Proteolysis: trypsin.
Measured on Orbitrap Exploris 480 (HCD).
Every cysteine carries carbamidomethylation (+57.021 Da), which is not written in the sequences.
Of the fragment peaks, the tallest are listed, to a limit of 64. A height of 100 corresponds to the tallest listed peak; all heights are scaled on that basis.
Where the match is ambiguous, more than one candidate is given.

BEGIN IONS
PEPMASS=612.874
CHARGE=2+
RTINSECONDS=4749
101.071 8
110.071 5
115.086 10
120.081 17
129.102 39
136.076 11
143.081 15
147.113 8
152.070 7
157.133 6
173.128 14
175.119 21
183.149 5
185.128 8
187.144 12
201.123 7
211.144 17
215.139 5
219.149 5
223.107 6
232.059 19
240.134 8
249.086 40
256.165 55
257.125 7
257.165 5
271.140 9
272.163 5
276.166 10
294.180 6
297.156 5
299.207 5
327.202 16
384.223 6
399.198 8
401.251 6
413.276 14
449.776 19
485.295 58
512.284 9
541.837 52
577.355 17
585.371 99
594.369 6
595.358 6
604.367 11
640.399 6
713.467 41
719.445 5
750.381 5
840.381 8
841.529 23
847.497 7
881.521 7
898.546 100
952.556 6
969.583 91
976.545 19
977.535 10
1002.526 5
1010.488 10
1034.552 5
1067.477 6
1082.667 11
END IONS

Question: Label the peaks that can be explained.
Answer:
175.119,y1 +R
276.166,y2 +T
585.371,y5 +PVI
713.467,y6 +K
841.529,y7 +Q
898.546,y8 +G
449.776,y8 2+
969.583,y9 +A
485.295,y9 2+
1082.667,y10 +I
541.837,y10 2+
577.355,y11 2+ +A
143.081,b2 +AA
256.165,b3 +I
327.202,b4 +A
384.223,b5 +G
512.284,b6 +Q
881.521,y8-NH3
952.556,y9-NH3
115.086,a2
299.207,a4
157.133,internal AI-CO
185.128,internal AI
187.144,internal IT-CO
215.139,internal IT
257.125,internal AGQ
101.071,Q immonium

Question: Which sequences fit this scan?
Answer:
1. AAIAGQKPVITR (secure)

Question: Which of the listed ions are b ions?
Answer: b2, b3, b4, b5 and b6.

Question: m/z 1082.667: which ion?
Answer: Ion y10 is the peak at m/z 1082.667: the last 10 residues (IAGQKPVITR), charge 1+.

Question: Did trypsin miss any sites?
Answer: Zero missed sites.

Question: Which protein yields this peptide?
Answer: Large ribosomal subunit protein uL5 (rplE, Q1MIC9, Rhizobium johnstonii), residues 64 to 75 (not unique: other genes encoding it, 1).